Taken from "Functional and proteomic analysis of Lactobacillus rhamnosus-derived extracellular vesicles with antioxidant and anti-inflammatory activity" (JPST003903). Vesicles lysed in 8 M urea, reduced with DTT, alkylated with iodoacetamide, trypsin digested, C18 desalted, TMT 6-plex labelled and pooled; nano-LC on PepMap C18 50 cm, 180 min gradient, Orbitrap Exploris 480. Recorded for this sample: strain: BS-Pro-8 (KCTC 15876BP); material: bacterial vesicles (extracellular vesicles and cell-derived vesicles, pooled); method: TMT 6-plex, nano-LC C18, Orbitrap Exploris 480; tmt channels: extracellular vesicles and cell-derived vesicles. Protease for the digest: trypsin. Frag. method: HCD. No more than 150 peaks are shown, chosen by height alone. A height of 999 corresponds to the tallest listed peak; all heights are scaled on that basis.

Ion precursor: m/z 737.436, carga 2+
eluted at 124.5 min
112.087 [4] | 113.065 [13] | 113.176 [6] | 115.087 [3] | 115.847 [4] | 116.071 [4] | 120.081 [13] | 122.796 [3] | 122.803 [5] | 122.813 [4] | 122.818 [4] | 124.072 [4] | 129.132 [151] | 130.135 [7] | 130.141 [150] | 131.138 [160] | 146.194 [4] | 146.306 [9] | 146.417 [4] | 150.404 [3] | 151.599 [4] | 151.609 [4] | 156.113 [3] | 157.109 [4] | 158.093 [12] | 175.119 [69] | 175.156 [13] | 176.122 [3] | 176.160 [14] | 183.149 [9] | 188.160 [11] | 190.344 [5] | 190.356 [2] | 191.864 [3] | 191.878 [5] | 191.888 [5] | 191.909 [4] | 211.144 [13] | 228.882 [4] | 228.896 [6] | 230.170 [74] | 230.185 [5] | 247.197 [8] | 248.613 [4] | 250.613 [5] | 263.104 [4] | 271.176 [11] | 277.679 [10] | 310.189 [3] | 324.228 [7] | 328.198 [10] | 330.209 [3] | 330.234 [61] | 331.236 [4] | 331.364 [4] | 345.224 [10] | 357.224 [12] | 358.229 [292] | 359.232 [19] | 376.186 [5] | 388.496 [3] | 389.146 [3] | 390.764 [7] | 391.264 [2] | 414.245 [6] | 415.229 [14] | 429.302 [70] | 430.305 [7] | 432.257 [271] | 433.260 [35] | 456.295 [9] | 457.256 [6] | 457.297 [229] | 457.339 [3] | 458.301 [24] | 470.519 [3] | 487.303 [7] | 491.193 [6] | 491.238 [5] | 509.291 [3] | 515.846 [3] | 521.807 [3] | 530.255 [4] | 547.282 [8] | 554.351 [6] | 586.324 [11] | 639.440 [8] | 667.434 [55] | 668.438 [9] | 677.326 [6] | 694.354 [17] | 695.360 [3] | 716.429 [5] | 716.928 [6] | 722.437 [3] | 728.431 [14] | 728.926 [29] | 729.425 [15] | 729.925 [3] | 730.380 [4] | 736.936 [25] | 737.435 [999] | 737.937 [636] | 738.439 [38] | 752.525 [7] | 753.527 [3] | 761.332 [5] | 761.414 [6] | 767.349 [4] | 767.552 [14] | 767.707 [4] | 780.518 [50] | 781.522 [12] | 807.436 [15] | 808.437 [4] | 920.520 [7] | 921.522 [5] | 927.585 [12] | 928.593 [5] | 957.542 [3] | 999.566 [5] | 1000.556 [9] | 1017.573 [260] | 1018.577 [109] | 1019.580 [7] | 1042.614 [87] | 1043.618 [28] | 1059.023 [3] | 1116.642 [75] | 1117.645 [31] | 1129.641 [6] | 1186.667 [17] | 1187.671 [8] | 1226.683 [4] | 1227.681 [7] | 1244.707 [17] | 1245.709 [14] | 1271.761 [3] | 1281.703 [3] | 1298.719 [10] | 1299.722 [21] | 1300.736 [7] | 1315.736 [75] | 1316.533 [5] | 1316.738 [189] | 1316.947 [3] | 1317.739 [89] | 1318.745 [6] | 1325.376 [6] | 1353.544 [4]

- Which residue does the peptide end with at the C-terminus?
  The residue is arginine (R).

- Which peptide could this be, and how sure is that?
  [+229.1629]-QVPIIFDSGIR (99%)

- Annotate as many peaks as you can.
  y1 (175.119), y3 (345.224), y4 (432.257), y5 (547.282), y6 (694.354), y7 (807.436), y8 (920.520), y9 (1017.573), y9(2+) (509.291), y10 (1116.642), b1 (358.229), b2 (457.297), b3 (554.351), b4 (667.434), b5 (780.518), b6 (927.585), b7 (1042.614), b8 (1129.641), b9 (1186.667), y1-18 (157.109), y1-17 (158.093), y2-17 (271.176), y3-17 (328.198), y4-18 (414.245), y4-17 (415.229), y5-17 (530.255), y6-17 (677.326), y9-18 (999.566), y9-17 (1000.556), a1 (330.234), a2 (429.302), a4 (639.440), a5 (752.525), prec-18(2+) (728.431), prec-17(2+) (728.926), prec(2+) (737.435), internal-PI-28 (183.149), internal-PI (211.144), internal-FD (263.104), internal-PII (324.228), internal-IFD (376.186), internal-PIIFD (586.324), R-17 immonium (112.087), F immonium (120.081), whole tag (230.170), reporter ion (129.132), reporter ion (130.135), reporter ion (130.141), reporter ion (131.138), y1 iso1 (176.122), a1 iso1 (331.236), b1 iso1 (359.232), a2 iso1 (430.305), y4 iso1 (433.260), b2 iso1 (458.301), b4 iso1 (668.438), y6 iso1 (695.360), prec-17(2+) iso1 (729.425), prec-17(2+) iso2 (729.925), prec(2+) iso1 (737.937), prec(2+) iso2 (738.439), a5 iso1 (753.527), b5 iso1 (781.522), y7 iso1 (808.437), y8 iso1 (921.522), b6 iso1 (928.593), y9 iso1 (1018.577), y9 iso2 (1019.580), b7 iso1 (1043.618), y10 iso1 (1117.645), b9 iso1 (1187.671)

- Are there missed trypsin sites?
  None.

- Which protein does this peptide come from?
  L-lactate oxidase (BWR10_11275, A0AAX0JZX3), residues 289 to 299; it is shared, with other genes numbering 2.